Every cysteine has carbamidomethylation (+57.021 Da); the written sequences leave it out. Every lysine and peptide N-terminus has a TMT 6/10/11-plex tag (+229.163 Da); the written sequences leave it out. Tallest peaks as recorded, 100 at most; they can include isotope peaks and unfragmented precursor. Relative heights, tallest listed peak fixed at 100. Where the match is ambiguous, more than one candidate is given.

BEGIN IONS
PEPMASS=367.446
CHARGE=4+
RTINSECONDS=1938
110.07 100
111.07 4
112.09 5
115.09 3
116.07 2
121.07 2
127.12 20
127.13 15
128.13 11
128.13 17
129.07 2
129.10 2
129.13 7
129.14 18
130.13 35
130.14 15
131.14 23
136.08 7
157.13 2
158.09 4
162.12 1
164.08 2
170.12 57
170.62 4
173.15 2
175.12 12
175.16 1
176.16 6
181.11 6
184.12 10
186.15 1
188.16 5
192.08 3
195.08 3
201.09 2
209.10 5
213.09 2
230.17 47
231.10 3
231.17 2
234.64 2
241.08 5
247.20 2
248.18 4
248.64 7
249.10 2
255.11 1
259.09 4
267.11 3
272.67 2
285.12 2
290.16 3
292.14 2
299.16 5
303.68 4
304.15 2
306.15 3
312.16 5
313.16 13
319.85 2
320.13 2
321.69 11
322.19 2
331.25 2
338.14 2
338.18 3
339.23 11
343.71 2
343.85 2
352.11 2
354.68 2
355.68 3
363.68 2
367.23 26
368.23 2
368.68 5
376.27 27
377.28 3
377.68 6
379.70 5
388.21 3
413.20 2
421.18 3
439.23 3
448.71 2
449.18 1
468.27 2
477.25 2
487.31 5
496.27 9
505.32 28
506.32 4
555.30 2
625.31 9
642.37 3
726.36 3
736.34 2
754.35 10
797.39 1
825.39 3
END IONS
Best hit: HEEEAHEK 99%
Mods: only the fixed ones
Theoretical neutral mass: 1465.7567 Da
Cleavages seen: 7 of 7
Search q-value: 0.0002
From protein: Citron Rho-interacting kinase (CIT, O14578)
Residues: 749-756
Order not shown by the fragments: none
Peak identities:
110.07  imm(H)
230.17  cleaved tag
130.13  reporter
505.32  y2
376.27  y1
131.14  reporter
127.12  reporter
129.14  reporter
128.13  reporter
130.14  reporter
127.13  reporter
313.16  b3 2+
128.13  reporter
339.23  a1
321.69  y3 2+
184.12  b1 2+
754.35  b4
625.31  b3
496.27  b2
129.13  reporter
248.64  b2 2+
377.68  b4 2+
181.11  internal-AH-CO
487.31  y2-H2O
241.08  internal-EE-H2O
209.10  internal-AH
506.32  y2 iso1
111.07  imm(H) iso1
259.09  internal-EE
825.39  b5
231.10  internal-EE-CO
267.11  internal-HE
377.28  y1 iso1
726.36  a4
642.37  y3
413.20  b5 2+
322.19  y3 2+ iso1
231.17  cleaved tag iso1
320.13  internal-EAH-H2O
338.14  internal-EAH
468.27  a2
249.10  internal-HE-H2O
736.34  b4-H2O
304.15  b3-H2O 2+
201.09  internal-EA
477.25  y6-H2O 2+

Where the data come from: The sample analysed here came from Homo sapiens. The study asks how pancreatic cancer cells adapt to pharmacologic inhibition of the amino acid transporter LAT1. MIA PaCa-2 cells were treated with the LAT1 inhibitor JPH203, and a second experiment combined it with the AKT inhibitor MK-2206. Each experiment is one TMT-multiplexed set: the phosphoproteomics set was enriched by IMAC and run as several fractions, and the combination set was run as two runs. Sample details: strain: MIA PaCa-2; material: cells. Digested with trypsin. Spectra from Q Exactive.